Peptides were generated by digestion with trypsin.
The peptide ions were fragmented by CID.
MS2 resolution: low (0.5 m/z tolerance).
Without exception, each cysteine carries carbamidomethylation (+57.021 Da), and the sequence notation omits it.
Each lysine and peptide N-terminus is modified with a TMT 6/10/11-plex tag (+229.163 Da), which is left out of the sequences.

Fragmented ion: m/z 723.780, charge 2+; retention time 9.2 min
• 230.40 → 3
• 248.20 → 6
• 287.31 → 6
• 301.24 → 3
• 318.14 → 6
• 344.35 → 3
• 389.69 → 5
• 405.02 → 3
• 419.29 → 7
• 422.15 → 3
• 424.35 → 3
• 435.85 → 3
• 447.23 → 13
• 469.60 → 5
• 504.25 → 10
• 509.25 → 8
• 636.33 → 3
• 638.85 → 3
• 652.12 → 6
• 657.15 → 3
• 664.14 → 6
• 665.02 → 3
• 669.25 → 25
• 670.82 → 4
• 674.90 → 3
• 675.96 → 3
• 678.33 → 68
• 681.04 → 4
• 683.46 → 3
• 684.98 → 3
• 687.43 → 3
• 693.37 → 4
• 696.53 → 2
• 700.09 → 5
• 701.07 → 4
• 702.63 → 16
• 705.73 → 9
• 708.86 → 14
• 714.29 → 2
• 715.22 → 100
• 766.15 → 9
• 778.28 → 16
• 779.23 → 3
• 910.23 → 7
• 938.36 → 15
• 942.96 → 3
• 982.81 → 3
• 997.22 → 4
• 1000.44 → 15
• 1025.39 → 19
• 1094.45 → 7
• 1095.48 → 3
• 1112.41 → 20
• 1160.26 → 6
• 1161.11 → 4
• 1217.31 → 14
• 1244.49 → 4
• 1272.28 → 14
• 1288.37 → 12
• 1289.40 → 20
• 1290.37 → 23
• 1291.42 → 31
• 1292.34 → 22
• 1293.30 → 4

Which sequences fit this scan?
GCGCNCSSCR
Posterior probability: 0.99
Next best: none found

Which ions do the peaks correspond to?
422.15 = y3; 509.25 = y4; 669.25 = y5; 1000.44 = y8; 287.31 = b1; 447.23 = b2; 504.25 = b3; 664.14 = b4; 778.28 = b5; 938.36 = b6; 1025.39 = b7; 1112.41 = b8; 318.14 = y2-NH3; 1094.45 = b8-H2O; 419.29 = a2; 636.33 = a4; 1244.49 = a9; 665.02 = b4+i; 779.23 = b5+i

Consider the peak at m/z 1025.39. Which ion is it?
Assignment for m/z 1025.39: b7, i.e. the first 7 residues (GCGCNCS), charge 1+.